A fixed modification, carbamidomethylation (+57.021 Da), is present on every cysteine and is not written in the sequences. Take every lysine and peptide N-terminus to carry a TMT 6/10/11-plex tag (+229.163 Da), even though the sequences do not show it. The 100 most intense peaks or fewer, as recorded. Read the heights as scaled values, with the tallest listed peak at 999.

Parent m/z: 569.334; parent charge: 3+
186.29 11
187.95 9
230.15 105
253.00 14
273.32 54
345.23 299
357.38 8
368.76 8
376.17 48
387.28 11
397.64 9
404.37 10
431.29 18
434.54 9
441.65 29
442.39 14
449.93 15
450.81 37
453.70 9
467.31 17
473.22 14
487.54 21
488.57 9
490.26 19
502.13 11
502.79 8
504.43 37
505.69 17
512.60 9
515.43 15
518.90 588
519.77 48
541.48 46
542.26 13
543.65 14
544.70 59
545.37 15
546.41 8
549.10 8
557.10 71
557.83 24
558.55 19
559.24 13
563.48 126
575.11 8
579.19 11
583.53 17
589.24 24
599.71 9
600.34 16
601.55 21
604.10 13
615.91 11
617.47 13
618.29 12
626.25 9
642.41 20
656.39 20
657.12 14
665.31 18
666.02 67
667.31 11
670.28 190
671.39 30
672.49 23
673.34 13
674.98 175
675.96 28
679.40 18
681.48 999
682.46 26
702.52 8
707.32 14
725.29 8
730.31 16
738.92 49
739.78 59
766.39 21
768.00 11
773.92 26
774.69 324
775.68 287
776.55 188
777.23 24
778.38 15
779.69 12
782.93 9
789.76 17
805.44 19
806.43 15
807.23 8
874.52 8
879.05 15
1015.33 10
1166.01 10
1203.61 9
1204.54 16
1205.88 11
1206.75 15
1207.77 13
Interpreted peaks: none made
ID: no peptide assigned
Neutral mass: 1704.980 Da

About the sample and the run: The study covers Homo sapiens and Mus musculus. The protease here was trypsin. Fragmentation by CID. Fragment m/z values are accurate only to about 0.5.